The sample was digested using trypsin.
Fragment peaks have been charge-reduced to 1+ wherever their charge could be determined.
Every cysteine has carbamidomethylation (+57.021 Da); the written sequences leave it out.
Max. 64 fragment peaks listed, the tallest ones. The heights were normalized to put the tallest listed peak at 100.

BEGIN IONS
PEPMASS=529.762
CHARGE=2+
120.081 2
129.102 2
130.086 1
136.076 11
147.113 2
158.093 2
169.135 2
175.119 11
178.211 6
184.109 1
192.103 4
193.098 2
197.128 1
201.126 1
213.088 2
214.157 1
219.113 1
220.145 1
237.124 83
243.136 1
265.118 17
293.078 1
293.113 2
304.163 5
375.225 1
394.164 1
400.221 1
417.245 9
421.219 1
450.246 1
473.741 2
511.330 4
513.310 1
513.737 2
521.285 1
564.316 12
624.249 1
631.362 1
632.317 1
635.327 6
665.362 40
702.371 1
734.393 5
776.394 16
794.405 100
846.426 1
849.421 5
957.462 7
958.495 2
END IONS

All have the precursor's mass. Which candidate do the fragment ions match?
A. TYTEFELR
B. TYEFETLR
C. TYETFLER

Best fit: C

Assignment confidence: very high
Fragment matches:
120.081: immonium F
136.076: immonium Y
158.093: y1-NH3
175.119: y1
237.124: a2
243.136: LE internal
265.118: b2
293.113: YE internal
304.163: y2
394.164: b3
400.221: y3-NH3
417.245: y3
564.316: y4
665.362: y5
776.394: y6-H2O
794.405: y6
957.462: y7